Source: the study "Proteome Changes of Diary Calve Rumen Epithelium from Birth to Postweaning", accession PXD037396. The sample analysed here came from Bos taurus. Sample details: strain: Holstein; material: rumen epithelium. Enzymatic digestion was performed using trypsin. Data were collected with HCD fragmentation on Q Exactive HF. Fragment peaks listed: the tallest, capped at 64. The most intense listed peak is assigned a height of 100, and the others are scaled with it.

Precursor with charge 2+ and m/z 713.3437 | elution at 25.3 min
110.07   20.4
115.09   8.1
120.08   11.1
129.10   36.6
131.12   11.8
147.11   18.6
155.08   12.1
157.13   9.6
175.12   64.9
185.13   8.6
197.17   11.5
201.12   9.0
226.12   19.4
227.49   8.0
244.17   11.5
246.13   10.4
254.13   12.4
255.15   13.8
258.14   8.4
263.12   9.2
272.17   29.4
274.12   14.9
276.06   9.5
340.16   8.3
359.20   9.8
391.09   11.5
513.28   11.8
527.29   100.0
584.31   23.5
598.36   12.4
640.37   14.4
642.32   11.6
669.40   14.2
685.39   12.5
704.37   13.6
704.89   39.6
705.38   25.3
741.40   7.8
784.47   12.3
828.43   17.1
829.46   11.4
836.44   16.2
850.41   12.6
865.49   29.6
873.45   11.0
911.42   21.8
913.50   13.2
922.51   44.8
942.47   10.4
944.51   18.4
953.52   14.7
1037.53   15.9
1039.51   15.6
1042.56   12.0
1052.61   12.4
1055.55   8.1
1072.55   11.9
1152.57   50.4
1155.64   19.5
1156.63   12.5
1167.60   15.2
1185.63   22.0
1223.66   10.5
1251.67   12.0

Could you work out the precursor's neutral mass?
Neutral mass: 1424.673 Da; formula: (m/z − 1.00728) × 2.

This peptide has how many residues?
13 amino acid residues.

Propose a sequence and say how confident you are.
LC[Carbamidomethyl]DDGPQLPASPR
Reliability: confident

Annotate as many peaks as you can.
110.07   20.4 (n/a)
115.09   8.1 (n/a)
120.08   11.1 (n/a)
129.10   36.6 (n/a)
131.12   11.8 (n/a)
147.11   18.6 (n/a)
155.08   12.1 (n/a)
157.13   9.6 (n/a)
175.12   64.9 (y1)
185.13   8.6 (n/a)
197.17   11.5 (n/a)
201.12   9.0 (n/a)
226.12   19.4 (n/a)
227.49   8.0 (n/a)
244.17   11.5 (n/a)
246.13   10.4 (a2)
254.13   12.4 (n/a)
255.15   13.8 (y2-NH3)
258.14   8.4 (n/a)
263.12   9.2 (n/a)
272.17   29.4 (y2)
274.12   14.9 (b2)
276.06   9.5 (n/a)
340.16   8.3 (n/a)
359.20   9.8 (y3)
391.09   11.5 (C[Carbamidomethyl]DD internal)
513.28   11.8 (n/a)
527.29   100.0 (y5)
584.31   23.5 (n/a)
598.36   12.4 (n/a)
640.37   14.4 (y6)
642.32   11.6 (n/a)
669.40   14.2 (n/a)
685.39   12.5 (n/a)
704.37   13.6 (n/a)
704.89   39.6 (n/a)
705.38   25.3 (n/a)
741.40   7.8 (n/a)
784.47   12.3 (n/a)
828.43   17.1 (n/a)
829.46   11.4 (n/a)
836.44   16.2 (n/a)
850.41   12.6 (n/a)
865.49   29.6 (y8)
873.45   11.0 (n/a)
911.42   21.8 (n/a)
913.50   13.2 (n/a)
922.51   44.8 (y9)
942.47   10.4 (n/a)
944.51   18.4 (n/a)
953.52   14.7 (n/a)
1037.53   15.9 (y10)
1039.51   15.6 (n/a)
1042.56   12.0 (n/a)
1052.61   12.4 (n/a)
1055.55   8.1 (n/a)
1072.55   11.9 (n/a)
1152.57   50.4 (y11)
1155.64   19.5 (n/a)
1156.63   12.5 (n/a)
1167.60   15.2 (n/a)
1185.63   22.0 (n/a)
1223.66   10.5 (n/a)
1251.67   12.0 (n/a)

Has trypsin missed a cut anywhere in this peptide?
None.